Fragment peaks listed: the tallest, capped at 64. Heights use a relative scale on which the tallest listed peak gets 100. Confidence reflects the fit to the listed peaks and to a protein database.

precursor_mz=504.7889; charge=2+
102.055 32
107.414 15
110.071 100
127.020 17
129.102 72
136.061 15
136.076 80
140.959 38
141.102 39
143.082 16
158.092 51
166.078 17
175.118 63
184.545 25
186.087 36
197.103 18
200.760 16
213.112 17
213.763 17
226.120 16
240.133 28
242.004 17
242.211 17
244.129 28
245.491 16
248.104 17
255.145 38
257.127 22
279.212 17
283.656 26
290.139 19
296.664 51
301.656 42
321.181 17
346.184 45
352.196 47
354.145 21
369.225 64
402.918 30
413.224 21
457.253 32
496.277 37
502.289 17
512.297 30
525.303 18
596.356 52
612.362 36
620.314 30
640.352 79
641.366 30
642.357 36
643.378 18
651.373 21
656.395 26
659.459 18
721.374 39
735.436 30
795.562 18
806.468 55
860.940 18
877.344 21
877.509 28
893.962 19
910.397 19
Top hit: NAARVQPPR (confidence 0.99)
Calculated mass: 1007.5625 Da
Precursor mass error: +0.8 ppm
Explained peaks: 175.118 -> y(1); 369.225 -> y(3); 596.356 -> y(5); 186.087 -> b(2); 257.127 -> b(3); 413.224 -> b(4); 512.297 -> b(5); 640.352 -> b(6); 255.145 -> y(2)-17; 352.196 -> y(3)-17; 735.436 -> y(6)-17; 806.468 -> y(7)-17; 877.509 -> y(8)-17; 158.092 -> a(2); 612.362 -> a(6); 496.277 -> parent-17^2

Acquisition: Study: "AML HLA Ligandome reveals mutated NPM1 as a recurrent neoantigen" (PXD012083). Material from Homo sapiens was analysed. Recorded for this sample: material: peripheral blood mononuclear cells; clinical group: acute myeloid leukemia; extract: HLA-bound peptides (immunoprecipitation). Digestion enzyme: none used. Ion dissociation was performed by HCD.